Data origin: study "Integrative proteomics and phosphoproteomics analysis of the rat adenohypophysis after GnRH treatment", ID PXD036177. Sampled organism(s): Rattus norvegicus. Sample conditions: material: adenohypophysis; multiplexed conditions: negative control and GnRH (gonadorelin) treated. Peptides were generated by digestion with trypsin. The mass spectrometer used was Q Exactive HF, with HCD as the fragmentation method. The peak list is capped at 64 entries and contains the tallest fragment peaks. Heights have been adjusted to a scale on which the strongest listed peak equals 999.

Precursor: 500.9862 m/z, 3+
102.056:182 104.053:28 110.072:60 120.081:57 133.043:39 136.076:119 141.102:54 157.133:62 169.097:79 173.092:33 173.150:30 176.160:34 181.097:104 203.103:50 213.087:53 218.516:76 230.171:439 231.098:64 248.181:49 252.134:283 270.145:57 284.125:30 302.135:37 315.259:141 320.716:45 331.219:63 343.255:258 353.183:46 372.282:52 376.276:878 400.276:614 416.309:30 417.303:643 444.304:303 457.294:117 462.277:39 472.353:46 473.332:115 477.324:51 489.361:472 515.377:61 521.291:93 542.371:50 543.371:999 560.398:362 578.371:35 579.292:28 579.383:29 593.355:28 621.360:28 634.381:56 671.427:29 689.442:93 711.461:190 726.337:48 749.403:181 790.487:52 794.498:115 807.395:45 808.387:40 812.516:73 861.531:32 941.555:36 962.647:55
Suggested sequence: [TMT6plex]-TLVPATEAIK[TMT6plex]
Confidence in the match: 0.99
Molecular formula: C63[13C]8H123N13[15N]2O19 | Calculated mass: 1499.9329 Da | Precursor error: +2.6 ppm | Explained intensity: 59% | Bond coverage: 9 of 9 | Protein's organism: Rattus norvegicus | Neutral mass: 1499.937 Da | Residues whose order the peaks leave open: none
Fragment assignments:
376.276 → y1
489.361 → y2
560.398 → y3
689.442 → y4
790.487 → y5
861.531 → y6
331.219 → b1
444.304 → b2
543.371 → b3
711.461 → b5
812.516 → b6
941.555 → b7
671.427 → y4-H2O
794.498 → b6-H2O
416.309 → a2
515.377 → a3
141.102 → int PA-CO
169.097 → int PA
173.092 → int AT
203.103 → int TE-CO
213.087 → int TE-H2O
231.098 → int TE
252.134 → int PAT-H2O
270.145 → int PAT
284.125 → int ATE-H2O
302.135 → int ATE
102.056 → Imm-E
230.171 → cleaved tag